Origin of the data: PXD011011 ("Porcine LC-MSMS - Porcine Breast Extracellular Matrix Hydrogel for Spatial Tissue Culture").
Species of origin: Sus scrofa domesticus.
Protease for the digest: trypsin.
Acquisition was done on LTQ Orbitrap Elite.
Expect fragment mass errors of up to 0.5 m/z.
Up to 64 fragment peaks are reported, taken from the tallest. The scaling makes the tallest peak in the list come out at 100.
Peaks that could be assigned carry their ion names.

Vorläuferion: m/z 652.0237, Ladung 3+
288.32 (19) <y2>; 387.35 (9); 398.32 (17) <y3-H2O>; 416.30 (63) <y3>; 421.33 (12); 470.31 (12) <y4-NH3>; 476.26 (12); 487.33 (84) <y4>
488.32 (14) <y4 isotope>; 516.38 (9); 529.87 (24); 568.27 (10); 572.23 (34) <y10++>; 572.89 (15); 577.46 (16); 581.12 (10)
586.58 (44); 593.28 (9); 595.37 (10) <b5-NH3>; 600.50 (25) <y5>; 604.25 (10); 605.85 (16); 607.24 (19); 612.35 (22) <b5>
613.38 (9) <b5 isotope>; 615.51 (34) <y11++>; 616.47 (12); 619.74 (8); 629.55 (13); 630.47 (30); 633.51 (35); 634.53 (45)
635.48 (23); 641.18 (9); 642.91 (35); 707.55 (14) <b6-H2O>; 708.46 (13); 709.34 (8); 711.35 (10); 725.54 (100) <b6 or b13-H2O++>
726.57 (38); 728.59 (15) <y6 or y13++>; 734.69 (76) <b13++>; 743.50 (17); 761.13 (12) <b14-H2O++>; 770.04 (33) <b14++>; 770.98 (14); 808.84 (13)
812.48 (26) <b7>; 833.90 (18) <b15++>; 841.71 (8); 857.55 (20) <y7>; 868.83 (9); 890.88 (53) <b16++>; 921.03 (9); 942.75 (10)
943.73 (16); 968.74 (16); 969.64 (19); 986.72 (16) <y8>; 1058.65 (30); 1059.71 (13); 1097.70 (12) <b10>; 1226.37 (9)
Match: QIQELISGVEEQLAQLR
Confidence: 0.99
Formula: C84H144N24O29
Calculated monoisotopic mass: 1953.0531 Da
Observed mass: 1953.049 Da
Order not shown by the fragments: Q1-L5, G8-V9, E11-Q12